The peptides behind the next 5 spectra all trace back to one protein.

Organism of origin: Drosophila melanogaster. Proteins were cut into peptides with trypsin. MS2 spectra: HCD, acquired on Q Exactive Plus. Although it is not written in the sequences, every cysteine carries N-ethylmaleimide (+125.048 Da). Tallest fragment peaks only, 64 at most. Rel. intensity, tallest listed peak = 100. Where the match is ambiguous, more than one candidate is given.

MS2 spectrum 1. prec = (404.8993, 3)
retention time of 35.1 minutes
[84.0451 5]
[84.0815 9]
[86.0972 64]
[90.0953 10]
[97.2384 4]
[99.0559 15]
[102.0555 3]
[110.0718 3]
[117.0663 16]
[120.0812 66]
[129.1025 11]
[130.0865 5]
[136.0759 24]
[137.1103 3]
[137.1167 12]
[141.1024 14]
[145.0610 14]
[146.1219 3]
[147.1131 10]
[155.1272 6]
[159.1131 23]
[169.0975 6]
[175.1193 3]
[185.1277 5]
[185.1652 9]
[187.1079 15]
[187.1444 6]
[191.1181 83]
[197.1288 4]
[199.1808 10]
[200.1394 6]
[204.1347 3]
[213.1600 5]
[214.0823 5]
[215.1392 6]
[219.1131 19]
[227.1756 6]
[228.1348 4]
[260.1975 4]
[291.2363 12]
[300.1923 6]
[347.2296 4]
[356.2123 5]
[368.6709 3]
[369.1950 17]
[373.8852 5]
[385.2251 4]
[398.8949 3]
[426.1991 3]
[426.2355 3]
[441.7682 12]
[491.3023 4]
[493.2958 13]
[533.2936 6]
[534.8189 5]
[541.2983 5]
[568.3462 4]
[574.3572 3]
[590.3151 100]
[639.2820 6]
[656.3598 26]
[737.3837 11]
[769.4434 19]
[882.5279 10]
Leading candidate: GSSVILYSDK[Label:13C(6)15N(2)]K[Label:13C(6)15N(2)]
Confidence: 99%
Ions assigned: 86.0972 is imm. L/I, 656.3598 is y5, 136.0759 is imm. Y, 769.4434 is y6, 117.0663 is a2, 145.0610 is b2, 493.2958 is y4, 291.2363 is y2, 137.1167 is y1-H2O, 441.7682 is y7++, 882.5279 is y7, 155.1272 is y1, 300.1923 is int SVI, 534.8189 is y9++, 214.0823 is b3-H2O, 385.2251 is y6++, 491.3023 is y8++, 398.8949 is prec-H2O+++, 426.2355 is b5-H2O, 146.1219 is y2++

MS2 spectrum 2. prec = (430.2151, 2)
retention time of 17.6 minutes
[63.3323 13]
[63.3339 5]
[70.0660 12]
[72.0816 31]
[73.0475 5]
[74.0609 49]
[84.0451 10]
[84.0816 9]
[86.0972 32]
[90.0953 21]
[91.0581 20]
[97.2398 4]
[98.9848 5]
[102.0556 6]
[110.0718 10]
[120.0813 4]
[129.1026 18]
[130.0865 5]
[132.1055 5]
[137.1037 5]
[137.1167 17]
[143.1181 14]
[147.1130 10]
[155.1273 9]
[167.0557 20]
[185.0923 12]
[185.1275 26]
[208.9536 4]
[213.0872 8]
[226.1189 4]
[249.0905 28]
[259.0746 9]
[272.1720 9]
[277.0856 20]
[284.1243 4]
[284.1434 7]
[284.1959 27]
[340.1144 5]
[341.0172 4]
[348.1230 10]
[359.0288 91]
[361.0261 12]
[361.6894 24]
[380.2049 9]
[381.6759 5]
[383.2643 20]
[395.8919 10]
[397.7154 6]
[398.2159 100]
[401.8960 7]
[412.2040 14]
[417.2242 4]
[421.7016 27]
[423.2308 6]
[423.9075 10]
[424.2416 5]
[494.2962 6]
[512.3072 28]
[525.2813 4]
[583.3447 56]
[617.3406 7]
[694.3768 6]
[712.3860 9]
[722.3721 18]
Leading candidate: M[Oxidation]EAEVVR[Label:13C(6)15N(4)]
Confidence: 99%
Ions assigned: 398.2159 is prec-CH4SO++, 583.3447 is y5, 72.0816 is imm. V, 249.0905 is a2, 512.3072 is y4, 284.1959 is y2, 421.7016 is prec-NH3++, 185.1275 is y1, 277.0856 is b2, 383.2643 is y3, 84.0451 is imm. E-H2O, 348.1230 is b3, 712.3860 is y6, 259.0746 is b2-H2O, 213.0872 is b2-CH4SO, 494.2962 is y4-H2O, 694.3768 is y6-H2O, 102.0556 is imm. E, 284.1243 is b3-CH4SO

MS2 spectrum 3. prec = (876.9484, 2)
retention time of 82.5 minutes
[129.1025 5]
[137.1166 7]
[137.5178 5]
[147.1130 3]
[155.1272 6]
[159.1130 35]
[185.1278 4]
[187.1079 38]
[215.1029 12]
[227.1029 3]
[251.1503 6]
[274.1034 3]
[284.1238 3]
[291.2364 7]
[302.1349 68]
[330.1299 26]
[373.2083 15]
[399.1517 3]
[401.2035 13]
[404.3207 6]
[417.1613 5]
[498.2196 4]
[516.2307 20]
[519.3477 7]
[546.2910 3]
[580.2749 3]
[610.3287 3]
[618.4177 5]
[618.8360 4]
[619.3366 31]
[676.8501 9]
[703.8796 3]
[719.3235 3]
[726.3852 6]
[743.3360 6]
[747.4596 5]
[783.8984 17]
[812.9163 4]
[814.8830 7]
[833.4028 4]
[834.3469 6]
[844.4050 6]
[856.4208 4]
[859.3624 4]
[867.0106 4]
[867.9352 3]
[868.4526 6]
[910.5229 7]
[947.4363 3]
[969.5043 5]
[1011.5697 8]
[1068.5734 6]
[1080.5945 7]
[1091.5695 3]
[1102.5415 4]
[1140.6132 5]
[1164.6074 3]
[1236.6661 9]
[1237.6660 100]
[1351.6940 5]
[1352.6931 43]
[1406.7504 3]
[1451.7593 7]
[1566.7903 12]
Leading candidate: SVDVDPETYEVDIK[Label:13C(6)15N(2)]K[Label:13C(6)15N(2)]
Confidence: 99%
Ions assigned: 1237.6660 is y10, 302.1349 is b3, 1352.6931 is y11, 187.1079 is b2, 159.1130 is a2, 619.3366 is y10++, 330.1299 is int DVD, 516.2307 is b5, 783.8984 is y13++, 373.2083 is a4, 401.2035 is b4, 215.1029 is int VD, 1566.7903 is y13, 676.8501 is y11++, 1011.5697 is y8, 291.2364 is y2, 910.5229 is y7, 1451.7593 is y12, 519.3477 is y4, 137.1166 is y1-H2O, 726.3852 is y12++, 155.1272 is y1, 404.3207 is y3, 747.4596 is y6, 1140.6132 is y9, 618.4177 is y5, 498.2196 is b5-H2O, 227.1029 is int PE, 867.9352 is prec-H2O++, 719.3235 is int PETYEV, 284.1238 is b3-H2O, 610.3287 is y10-H2O++

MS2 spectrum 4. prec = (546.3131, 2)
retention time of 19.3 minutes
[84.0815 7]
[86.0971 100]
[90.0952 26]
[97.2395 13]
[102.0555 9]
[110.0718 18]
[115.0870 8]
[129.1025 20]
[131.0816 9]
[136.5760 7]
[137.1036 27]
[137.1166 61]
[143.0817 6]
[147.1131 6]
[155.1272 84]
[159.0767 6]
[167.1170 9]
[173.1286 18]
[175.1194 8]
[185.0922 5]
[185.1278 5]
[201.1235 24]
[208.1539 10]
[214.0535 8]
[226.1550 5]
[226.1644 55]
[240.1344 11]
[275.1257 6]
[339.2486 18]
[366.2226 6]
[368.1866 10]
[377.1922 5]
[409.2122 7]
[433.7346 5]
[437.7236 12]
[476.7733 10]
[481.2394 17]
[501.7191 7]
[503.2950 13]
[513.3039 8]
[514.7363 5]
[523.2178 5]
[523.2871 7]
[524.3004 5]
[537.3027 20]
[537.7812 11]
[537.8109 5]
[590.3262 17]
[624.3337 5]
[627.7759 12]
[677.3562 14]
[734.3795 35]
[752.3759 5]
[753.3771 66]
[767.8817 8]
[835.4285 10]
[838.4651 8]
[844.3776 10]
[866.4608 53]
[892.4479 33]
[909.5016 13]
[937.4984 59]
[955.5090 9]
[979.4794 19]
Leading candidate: R[Label:13C(6)15N(4)]QVETELAK[Label:13C(6)15N(2)]
Confidence: 99%
Ions assigned: 86.0971 is imm. L/I, 155.1272 is y1, 753.3771 is b6, 137.1166 is y1-H2O, 937.4984 is b8, 226.1644 is y2, 866.4608 is b7, 537.3027 is prec-H2O++, 339.2486 is y3, 909.5016 is a8, 368.1866 is b6-H2O++, 208.1539 is y2-H2O, 102.0555 is imm. E, 838.4651 is a7, 523.2871 is b4, 185.1278 is int LA, 624.3337 is b5, 377.1922 is b6++, 433.7346 is b7++

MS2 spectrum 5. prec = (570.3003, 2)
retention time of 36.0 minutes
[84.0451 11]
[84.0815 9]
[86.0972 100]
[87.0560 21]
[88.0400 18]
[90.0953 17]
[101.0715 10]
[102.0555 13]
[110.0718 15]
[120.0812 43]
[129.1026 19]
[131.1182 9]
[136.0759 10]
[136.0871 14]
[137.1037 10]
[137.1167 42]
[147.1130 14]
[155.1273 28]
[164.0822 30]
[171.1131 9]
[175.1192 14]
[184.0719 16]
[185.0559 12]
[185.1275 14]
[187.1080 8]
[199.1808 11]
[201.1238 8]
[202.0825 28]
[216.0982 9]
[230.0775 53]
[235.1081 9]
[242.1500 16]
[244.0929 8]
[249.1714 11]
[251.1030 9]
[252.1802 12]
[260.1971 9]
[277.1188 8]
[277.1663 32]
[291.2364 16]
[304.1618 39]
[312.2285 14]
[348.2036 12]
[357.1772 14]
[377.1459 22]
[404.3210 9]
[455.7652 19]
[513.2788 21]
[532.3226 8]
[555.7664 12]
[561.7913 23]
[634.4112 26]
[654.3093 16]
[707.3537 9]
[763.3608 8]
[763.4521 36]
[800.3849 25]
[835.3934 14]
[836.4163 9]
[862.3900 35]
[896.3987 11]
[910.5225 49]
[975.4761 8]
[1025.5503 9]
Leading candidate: NDFETEIK[Label:13C(6)15N(2)]K[Label:13C(6)15N(2)]
Confidence: 99%
Ions assigned: 86.0972 is imm. L/I, 230.0775 is b2, 910.5225 is y7, 120.0812 is imm. F, 137.1167 is y1-H2O, 763.4521 is y6, 202.0825 is a2, 155.1273 is y1, 634.4112 is y5, 561.7913 is prec-NH3++, 377.1459 is b3, 87.0560 is a1, 513.2788 is y8++, 455.7652 is y7++, 88.0400 is imm. D, 291.2364 is y2, 102.0555 is imm. E, 84.0451 is imm. E-H2O, 1025.5503 is y8, 404.3210 is y3, 277.1188 is int FE

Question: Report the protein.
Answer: Sphingosine-1-phosphate lyase (Sply, Q9V7Y2).

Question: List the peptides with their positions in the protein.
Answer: RQVETELAK (73-81), NDFETEIKK (84-92), MEAEVVR (172-178), SVDVDPETYEVDIKK (247-261), GSSVILYSDKK (349-359).

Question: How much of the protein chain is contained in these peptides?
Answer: In residues: 51 of 545, or 9%.